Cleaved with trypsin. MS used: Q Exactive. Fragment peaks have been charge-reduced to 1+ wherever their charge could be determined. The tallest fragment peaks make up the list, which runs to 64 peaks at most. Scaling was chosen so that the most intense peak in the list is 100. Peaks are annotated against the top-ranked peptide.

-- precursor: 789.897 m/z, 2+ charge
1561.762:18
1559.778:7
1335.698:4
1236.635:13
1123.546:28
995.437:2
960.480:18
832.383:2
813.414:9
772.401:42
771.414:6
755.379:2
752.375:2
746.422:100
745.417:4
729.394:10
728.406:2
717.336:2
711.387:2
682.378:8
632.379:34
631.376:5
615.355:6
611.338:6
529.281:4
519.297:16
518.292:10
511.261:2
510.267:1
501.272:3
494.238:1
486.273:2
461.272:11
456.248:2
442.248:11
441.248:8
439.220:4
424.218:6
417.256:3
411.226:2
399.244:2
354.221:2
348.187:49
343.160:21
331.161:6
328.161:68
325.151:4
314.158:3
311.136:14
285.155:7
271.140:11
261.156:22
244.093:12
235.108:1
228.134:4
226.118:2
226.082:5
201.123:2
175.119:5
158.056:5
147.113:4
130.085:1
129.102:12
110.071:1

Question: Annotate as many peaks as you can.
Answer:
y1 +K	147.113
y3 +NR	417.256
y5 +GH	611.338
y6 +A	682.378
y7 +M	813.414
y8 +F	960.480
y9 +Y	1123.546
y10 +I	1236.635
y11 +V	1335.698
b2 +QD	244.093
b3 +V	343.160
b4 +I	456.248
y1-18	129.102
y1-17	130.085
y3-18	399.244
b2-18	226.082
b3-18	325.151
b4-17	439.220
H immonium	110.071

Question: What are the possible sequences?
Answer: QDVIYFMAGHNRK (0.99)